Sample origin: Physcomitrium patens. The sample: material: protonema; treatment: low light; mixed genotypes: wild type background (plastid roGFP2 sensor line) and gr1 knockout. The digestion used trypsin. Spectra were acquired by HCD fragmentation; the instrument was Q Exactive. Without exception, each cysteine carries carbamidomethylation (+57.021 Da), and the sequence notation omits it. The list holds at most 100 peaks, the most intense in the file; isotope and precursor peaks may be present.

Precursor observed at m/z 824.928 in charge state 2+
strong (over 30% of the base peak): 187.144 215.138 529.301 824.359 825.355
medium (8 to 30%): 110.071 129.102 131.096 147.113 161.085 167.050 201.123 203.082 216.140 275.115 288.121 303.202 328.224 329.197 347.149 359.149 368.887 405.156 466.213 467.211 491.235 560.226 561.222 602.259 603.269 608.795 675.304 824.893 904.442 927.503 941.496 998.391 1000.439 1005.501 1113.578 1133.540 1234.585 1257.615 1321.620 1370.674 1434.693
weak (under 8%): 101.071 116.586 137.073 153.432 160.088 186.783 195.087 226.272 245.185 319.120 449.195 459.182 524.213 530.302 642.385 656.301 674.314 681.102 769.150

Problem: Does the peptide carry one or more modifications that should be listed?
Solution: Yes. The peptide carries the following: oxidation on M8.

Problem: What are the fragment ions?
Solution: 147.113: y1+ +K, 303.202: y3+ +GV, 529.301: y5+ +PE, 642.385: y6+ +L, 904.442: y8+ +M(ox)D, 1005.501: y9+ +T, 1133.540: y10+ +Q, 1234.585: y11+ +T, 1321.620: y12+ +S, 1434.693: y13+ +L, 215.138: b2+ +TI, 328.224: b3+ +L, 129.102: y1-H2O+, 941.496: y9-CH4SO+, 608.795: y11-H2O++, 187.144: a2+, 201.123: LS internal, 101.071: imm. Q, 216.140: b2+ M+1, 530.302: y5+ M+1

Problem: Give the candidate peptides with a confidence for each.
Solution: TILSTQTM(ox)DLPEGVK
Estimated confidence: almost certain

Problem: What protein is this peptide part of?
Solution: Large ribosomal subunit protein uL6 alpha-beta domain-containing protein (LOC112278501, A9T4Q4), residues 3 to 17.

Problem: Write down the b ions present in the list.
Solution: b2 and b3.

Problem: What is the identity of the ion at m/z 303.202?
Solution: The peak at m/z 303.202 belongs to y3+, i.e. the last 3 residues (GVK), charge 1+.